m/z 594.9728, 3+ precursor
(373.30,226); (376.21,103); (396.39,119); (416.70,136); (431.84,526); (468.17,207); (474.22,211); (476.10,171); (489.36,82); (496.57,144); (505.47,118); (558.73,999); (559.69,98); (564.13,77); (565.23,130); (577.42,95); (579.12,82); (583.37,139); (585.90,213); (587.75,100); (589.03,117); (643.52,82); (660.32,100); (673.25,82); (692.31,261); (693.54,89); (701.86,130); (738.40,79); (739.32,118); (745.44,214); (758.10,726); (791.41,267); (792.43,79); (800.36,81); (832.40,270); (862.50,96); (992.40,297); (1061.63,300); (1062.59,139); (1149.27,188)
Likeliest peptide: [+229.1629]-SFDIVC[+57.0215]SPVWTSR
Probability correct: 99%
Modified residues: a TMT 6/10/11-plex tag on the N-terminus and carbamidomethylation on C6
Molecular formula: C77[13C]4H124N19[15N]O23S
Monoisotopic mass: 1781.8973 Da
Precursor mass error: -0.4 ppm
Explained intensity: 32%
Cleavages seen: 6 of 12
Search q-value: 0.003
Source protein: Collagen alpha-1(XII) chain (COL12A1, Q99715)
Position in protein: 2705-2717
Peptide ends: one end was not made by the enzyme
Residues whose order the peaks leave open: S1-F2, P8-R13
Peak assignments: y6^2 373.30; y7^2 416.70; b6^2 476.10; y8^2 496.57; b3 579.12; precursor-H2O^3 589.03; y11^2 660.32; b4 692.31; b10-H2O^2 701.86; y6 745.44; b5 791.41; b5 iso1 792.43; y7 832.40; y8 992.40

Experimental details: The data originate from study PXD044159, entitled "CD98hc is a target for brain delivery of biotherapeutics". The sample was obtained from Homo sapiens. Proteins were cut into peptides with trypsin. Run on Orbitrap Fusion, fragmented with CID. Fragment m/z values are accurate only to about 0.5.